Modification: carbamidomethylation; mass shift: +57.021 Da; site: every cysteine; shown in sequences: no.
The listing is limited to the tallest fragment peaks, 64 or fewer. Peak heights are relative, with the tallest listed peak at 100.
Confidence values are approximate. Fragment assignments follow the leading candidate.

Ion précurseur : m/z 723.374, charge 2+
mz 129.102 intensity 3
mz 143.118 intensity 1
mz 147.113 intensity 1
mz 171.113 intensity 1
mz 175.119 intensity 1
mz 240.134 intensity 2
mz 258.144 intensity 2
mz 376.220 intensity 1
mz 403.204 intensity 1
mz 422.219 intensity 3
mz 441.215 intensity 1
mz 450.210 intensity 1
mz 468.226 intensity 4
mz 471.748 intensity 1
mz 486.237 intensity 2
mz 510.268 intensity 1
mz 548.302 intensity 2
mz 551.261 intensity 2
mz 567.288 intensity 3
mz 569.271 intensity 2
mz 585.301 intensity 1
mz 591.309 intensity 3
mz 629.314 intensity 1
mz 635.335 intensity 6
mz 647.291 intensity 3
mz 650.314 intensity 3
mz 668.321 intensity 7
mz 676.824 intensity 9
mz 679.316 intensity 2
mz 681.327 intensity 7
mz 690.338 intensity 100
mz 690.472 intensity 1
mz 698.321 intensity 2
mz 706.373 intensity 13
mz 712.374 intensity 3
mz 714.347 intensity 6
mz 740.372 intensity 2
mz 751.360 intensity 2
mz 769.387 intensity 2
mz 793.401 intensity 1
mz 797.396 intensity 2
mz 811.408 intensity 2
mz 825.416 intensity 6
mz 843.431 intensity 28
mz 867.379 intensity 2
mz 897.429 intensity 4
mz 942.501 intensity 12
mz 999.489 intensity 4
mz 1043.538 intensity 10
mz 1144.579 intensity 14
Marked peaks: 147.11 y1 +K, 376.22 y3 +TQ, 548.30 y5 +TA, 635.34 y6 +S, 706.37 y7 +A, 843.43 y8 +H, 422.22 y8 2+, 942.50 y9 +V, 471.75 y9 2+, 1043.54 y10 +T, 1144.58 y11 +T, 171.11 b2 +GL, 403.20 b4 +MT, 740.37 b7 +TVH, 811.41 b8 +A, 999.49 b10 +ST, 650.31 b13 2+ +ATQ, 129.10 y1-H2O, 258.14 y2-NH3, 825.42 y8-H2O, 629.31 y12-H2O 2+, 486.24 b5-H2O, 585.30 b6-H2O, 793.40 b8-H2O, 143.12 a2
Candidate peptides:
#1 GLMTTVHASTATQK (prob. 0.99)
Elemental formula: C60H104N18O21S
Theoretical neutral mass: 1444.7344 Da
Bonds covered: 11 of 13
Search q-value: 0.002
Precursor neutral mass: 1444.733 Da
Termini: one end was not made by the enzyme
Order taken from the database: G1-L2, T12-Q13

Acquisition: Sampled organism(s): Polytomella sp. SAG 198.80. Sample details: strain: SAG 198.80; material: cells; medium: HAP medium with acetate (1 gC/L); time: exponential growth phase. Digest: trypsin. The measurements were made on Q Exactive HF.